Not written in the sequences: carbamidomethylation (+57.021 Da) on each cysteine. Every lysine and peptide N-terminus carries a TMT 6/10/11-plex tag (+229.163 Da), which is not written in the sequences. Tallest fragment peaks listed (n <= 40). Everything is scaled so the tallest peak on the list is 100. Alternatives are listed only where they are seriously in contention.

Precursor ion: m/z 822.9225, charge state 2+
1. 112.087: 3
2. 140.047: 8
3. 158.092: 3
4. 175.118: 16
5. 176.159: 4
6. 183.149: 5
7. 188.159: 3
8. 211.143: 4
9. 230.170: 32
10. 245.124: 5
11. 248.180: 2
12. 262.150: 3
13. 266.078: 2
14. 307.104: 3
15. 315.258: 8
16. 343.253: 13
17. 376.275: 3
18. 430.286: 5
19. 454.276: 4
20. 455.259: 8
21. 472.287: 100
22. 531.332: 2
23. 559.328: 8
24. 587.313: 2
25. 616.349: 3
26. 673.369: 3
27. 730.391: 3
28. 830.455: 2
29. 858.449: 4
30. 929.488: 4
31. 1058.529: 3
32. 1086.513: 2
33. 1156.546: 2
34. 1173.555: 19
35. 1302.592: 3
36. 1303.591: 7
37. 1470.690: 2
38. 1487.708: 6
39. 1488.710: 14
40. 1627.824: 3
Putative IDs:
#1 LSEGGGQAEDPLSR (almost certain)
Calculated monoisotopic mass: 1643.8318 Da
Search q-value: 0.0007
Source protein: Aprataxin and PNK-like factor (NEMVEDRAFT_v1g204602, A7RZU3)
Peaks accounted for: 112.087 [immonium R-NH3] | 158.092 [y1-NH3] | 175.118 [y1] | 183.149 [internal PL-CO] | 211.143 [internal PL] | 230.170 [whole tag] | 245.124 [y2-NH3] | 262.150 [y2] | 315.258 [a1] | 343.253 [b1] | 430.286 [b2] | 454.276 [y4-H2O] | 455.259 [y4-NH3] | 472.287 [y4] | 531.332 [a3] | 559.328 [b3] | 587.313 [y5] | 616.349 [b4] | 673.369 [b5] | 730.391 [b6] | 830.455 [a7] | 858.449 [b7] | 929.488 [b8] | 1058.529 [b9] | 1086.513 [y11] | 1173.555 [b10] | 1302.592 [y13]

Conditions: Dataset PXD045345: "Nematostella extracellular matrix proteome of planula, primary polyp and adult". Sample: Nematostella vectensis. Sample details: material: decellularized mesoglea (extracellular matrix). The protease used was trypsin. Acquired on Q Exactive.